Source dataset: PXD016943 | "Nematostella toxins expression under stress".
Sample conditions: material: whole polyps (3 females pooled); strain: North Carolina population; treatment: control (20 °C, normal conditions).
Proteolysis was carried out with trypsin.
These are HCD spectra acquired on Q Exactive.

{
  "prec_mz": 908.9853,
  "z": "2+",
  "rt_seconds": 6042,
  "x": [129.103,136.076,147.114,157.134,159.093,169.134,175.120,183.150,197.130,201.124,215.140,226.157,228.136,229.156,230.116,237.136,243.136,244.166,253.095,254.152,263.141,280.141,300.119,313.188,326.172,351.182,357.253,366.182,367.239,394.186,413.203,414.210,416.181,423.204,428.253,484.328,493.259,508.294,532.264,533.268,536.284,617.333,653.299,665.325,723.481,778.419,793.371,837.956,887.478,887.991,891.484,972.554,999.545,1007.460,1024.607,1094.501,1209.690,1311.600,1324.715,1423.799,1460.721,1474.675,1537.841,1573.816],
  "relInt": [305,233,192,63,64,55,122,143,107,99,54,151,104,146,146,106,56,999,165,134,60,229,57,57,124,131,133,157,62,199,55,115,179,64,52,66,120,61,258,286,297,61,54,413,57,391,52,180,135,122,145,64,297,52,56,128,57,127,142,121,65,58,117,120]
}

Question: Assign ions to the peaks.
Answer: y1-H2O = 129.103; y1 = 147.114; y2-H2O = 226.157; y2 = 244.166; internal-PVG = 254.152; b2 = 280.141; internal-HNV = 351.182; y3 = 357.253; internal-PVGL = 367.239; b3 = 394.186; b4 = 493.259; b13-H2O²⁺ = 665.325; y7 = 723.481; b7 = 793.371; y16²⁺ = 837.956; b9 = 1007.460; y10 = 1024.607; b10 = 1094.501; y12 = 1209.690; y13 = 1324.715; y14 = 1423.799; b14 = 1460.721; y15 = 1537.841; b15 = 1573.816

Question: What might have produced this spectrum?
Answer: [Carbamyl]-VHNVDNADVSPVGLIPK, high

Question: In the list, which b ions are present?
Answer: b2, b3, b4, b7, b9, b10, b14 and b15.

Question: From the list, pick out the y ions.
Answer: y1, y2, y3, y7, y10, y12, y13, y14, y15 and y16.

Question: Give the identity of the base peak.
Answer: The ion observed at m/z 244.166 is y2. It represents the last 2 residues (PK), charge 1+.

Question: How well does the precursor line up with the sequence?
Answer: The m/z should be 908.9812 in theory, so the error is +4.5 ppm.